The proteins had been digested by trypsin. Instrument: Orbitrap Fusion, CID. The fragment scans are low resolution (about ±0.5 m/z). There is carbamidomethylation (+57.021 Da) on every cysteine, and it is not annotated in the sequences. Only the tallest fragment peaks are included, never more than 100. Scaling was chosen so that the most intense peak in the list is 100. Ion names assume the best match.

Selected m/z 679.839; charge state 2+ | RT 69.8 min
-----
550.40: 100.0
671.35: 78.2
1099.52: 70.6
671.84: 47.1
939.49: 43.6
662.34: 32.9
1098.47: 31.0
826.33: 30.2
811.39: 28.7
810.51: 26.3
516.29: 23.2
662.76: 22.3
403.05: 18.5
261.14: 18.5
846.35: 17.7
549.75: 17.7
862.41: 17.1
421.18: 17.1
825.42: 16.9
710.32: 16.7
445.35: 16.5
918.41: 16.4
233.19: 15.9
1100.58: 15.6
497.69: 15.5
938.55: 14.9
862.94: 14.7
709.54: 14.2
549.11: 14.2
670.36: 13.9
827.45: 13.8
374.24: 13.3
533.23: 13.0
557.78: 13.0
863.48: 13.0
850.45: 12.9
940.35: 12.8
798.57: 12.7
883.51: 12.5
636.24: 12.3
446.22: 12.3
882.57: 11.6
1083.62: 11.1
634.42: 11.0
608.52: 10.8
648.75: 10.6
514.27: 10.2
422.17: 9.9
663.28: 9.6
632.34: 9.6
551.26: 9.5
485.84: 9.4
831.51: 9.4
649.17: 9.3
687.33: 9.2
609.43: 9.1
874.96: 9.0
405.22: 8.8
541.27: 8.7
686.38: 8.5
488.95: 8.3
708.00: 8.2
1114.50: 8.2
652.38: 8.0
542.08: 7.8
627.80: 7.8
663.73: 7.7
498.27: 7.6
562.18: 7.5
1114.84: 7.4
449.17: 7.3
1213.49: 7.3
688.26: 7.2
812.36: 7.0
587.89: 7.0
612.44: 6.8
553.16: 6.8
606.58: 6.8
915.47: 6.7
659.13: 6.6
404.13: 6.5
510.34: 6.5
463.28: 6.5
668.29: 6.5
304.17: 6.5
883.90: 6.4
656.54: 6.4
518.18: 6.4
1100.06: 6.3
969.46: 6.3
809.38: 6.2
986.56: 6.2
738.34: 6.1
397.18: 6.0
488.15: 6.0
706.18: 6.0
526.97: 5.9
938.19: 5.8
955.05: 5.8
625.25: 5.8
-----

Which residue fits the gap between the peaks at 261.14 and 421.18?
The separation is 160.04, consistent with cysteine (C) with carbamidomethylation at residue mass 160.03.

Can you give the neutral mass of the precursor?
That works out to 1357.663 Da: (m/z − 1.00728) × 2.

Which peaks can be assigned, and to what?
374.24 y3
445.35 y4
709.54 y6
810.51 y7
938.55 y9
1098.47 y10
261.14 b2
421.18 b3
1099.52 b10
632.34 b6-H2O
233.19 a2

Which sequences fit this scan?
FICGATTYANLK
Certainty: confident